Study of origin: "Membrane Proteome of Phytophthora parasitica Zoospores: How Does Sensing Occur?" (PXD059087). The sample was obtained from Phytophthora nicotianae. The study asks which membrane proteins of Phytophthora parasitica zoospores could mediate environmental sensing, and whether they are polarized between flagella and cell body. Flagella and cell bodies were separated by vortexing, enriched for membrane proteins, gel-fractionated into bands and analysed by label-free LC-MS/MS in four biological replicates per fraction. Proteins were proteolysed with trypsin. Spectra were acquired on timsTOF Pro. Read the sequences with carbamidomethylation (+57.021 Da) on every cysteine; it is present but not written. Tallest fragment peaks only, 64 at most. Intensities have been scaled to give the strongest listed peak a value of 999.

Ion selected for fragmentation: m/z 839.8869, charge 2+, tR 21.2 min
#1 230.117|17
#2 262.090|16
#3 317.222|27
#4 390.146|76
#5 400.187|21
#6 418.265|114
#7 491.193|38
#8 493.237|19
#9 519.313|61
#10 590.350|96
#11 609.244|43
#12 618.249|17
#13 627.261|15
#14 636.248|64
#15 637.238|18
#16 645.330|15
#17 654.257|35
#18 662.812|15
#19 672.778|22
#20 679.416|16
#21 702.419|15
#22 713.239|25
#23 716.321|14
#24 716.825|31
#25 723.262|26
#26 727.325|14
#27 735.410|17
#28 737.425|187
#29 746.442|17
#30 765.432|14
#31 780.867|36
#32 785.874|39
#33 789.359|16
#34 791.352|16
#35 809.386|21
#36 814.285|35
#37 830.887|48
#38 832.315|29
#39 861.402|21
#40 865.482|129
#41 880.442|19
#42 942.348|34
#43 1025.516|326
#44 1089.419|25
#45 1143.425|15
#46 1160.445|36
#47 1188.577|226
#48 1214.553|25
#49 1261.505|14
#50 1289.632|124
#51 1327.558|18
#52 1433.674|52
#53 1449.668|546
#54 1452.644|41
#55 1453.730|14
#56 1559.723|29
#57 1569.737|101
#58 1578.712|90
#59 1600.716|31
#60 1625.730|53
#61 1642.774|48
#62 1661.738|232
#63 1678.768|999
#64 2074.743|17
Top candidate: TQCTYCQFATTVAK - 0.99
Mods: only the fixed ones; Molecular formula: C71H111N19O24S2; Error: +6.1 ppm; Explained intensity: 73%; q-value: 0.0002; Precursor neutral mass: 1677.759 Da; Cleavage: one end was not made by the enzyme; Order taken from the database: V12-K14
Ions assigned: 230.117 is b2; 317.222 is y3; 390.146 is b3; 418.265 is y4; 491.193 is b4; 519.313 is y5; 590.350 is y6; 636.248 is b5-H2O; 637.238 is b5-NH3; 654.257 is b5; 716.321 is y12-H2O^2+; 716.825 is y12-NH3^2+; 737.425 is y7; 789.359 is y13^2+; 814.285 is b6; 830.887 is p-H2O^2+; 865.482 is y8; 942.348 is b7; 1025.516 is y9; 1089.419 is b8; 1143.425 is b9-NH3; 1160.445 is b9; 1188.577 is y10; 1261.505 is b10; 1289.632 is y11; 1449.668 is y12; 1559.723 is y13-H2O; 1678.768 is p